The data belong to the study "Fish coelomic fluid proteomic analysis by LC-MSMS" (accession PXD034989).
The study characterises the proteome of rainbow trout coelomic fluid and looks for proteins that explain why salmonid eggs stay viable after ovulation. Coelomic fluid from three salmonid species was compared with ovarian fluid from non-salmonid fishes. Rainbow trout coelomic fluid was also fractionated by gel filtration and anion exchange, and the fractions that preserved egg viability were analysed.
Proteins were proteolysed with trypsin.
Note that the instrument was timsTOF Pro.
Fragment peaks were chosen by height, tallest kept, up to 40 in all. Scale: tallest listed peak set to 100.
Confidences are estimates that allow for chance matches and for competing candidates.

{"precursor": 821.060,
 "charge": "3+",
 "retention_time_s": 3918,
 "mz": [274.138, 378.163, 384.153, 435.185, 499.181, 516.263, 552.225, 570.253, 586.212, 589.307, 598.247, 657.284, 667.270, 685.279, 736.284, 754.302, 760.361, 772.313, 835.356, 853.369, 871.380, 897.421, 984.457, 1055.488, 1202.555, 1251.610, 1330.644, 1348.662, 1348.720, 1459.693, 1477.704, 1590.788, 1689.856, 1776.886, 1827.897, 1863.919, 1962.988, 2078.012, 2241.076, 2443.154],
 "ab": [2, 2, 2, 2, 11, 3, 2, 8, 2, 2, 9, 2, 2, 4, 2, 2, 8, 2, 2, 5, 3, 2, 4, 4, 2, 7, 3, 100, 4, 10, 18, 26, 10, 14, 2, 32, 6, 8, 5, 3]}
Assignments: y6 at 760.361, y7 at 897.421, y9 at 1055.488, y11 at 1251.610, y12 at 1348.662, y14 at 1590.788, y15 at 1689.856, y16 at 1776.886, y17 at 1863.919, y18 at 1962.988, y19 at 2078.012, y20 at 2241.076, b3 at 384.153, b4 at 499.181, b5 at 598.247, b6 at 685.279, b7 at 772.313, b8 at 871.380, b9 at 984.457, b14 at 1477.704, y12-18 at 1330.644, b6-18 at 667.270, b7-18 at 754.302, b8-18 at 853.369, b14-18 at 1459.693, a5 at 570.253, a6 at 657.284, int. VSS at 274.138, int. YDV at 378.163, int. PPVASH at 589.307
First choice: GYYDVSSVIEPPVASHPIC(cam)NEK
Estimated probability: 99%
Chemical formula: C109H165N27O36S | Calculated mass: 2460.1631 Da | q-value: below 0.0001 | From protein: Uncharacterized LOC116054692 (LOC116054692, A0A8C9Y2M6) | Measured neutral mass: 2460.158 Da | Order taken from the database: G1-Y2, P12-V13, P17-K22